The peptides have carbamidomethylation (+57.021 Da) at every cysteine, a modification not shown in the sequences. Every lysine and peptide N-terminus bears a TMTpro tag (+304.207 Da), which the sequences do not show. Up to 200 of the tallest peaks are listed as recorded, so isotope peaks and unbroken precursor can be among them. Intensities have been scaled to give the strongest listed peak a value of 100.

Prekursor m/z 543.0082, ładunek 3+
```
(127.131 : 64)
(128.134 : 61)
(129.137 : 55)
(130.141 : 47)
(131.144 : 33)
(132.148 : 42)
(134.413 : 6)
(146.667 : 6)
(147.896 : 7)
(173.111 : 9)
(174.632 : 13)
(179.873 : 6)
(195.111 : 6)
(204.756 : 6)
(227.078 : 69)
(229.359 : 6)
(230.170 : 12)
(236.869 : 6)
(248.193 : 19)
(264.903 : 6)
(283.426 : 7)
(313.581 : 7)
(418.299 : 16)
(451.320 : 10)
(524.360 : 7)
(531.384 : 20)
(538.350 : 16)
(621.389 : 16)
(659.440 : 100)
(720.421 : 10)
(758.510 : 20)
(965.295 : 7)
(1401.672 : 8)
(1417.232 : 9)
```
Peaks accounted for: 659.44 is b3 | 127.13 is reporter | 128.13 is reporter | 129.14 is reporter | 130.14 is reporter | 132.15 is reporter | 131.14 is reporter | 758.51 is b4 | 531.38 is b2 | 418.30 is b1 | 538.35 is y2 | 621.39 is y3-64 | 451.32 is y1
Interpretation: LLQVIAM(ox)SK
Reliability: almost certain
Modifications: oxidation on M7; Molecular formula: C61[13C]14H133N13[15N]4O19S; Share of listed intensity explained: 68%; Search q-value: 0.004; Protein match: Phospholipid phosphatase-related protein type 3 (Plppr3, Q7TMB0); Protein positions: 543-551; Taxon: Rattus norvegicus; Residues whose order the peaks leave open: I5-M7

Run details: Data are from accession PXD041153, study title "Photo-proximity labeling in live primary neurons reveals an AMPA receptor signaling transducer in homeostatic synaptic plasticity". Species: Rattus norvegicus. Photo-proximity labeling with antibody-conjugated flavin photocatalysts was used in live primary rat neurons to biotinylate and recover proteins near the GluA1 subunit of AMPA receptors. Enriched proteins were quantified by TMT multiplexed proteomics to find interactors, leading to a calcium sensor involved in homeostatic plasticity. Experimental condition: material: primary neurons. The proteins were cleaved with trypsin. Measured on Orbitrap Exploris 480. Processing: isotope clusters collapsed and converted to charge 1; other peaks left as measured.